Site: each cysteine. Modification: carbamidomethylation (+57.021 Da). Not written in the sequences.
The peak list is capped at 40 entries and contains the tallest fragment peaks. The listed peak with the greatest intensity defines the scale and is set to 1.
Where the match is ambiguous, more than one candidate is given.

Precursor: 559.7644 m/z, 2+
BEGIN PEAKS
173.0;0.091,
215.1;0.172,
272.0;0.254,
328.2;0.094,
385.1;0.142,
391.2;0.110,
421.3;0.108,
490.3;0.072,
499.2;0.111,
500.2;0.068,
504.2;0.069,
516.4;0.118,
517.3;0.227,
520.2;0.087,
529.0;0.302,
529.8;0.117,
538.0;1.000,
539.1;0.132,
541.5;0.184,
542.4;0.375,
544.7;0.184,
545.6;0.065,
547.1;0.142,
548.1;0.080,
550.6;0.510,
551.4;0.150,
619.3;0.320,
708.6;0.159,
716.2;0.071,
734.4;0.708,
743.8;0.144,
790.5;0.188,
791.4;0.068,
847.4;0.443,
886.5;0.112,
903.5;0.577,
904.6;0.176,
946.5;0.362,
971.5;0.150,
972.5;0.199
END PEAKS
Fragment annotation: 490.3 y4 | 619.3 y5 | 734.4 y6 | 847.4 y7 | 946.5 y8 | 173.0 b1 | 272.0 b2 | 385.1 b3 | 500.2 b4 | 972.5 b8 | 716.2 y6-H2O | 550.6 precursor-H2O^2+
Peptide: (carb)-EVIDEEDVK
Confidence: 0.85
Mods: carbamylation on the N-terminus | Molecular formula: C46H75N11O21 | Mass error: +0.3 ppm | Matched intensity: 38% | Cleavages seen: 6 of 8 | Taxon: Bacillus subtilis | Neutral mass: 1117.514 Da | Residues the ladder does not order: E6-V8

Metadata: This one is from Bacillus subtilis subsp. subtilis str. 168. Sample details: strain: 168 trp+; material: cells; extract: Lys-C digest; method: LTQ Orbitrap Elite, CID. The fragmentation method was CID. The fragment scans are low resolution (about ±0.5 m/z).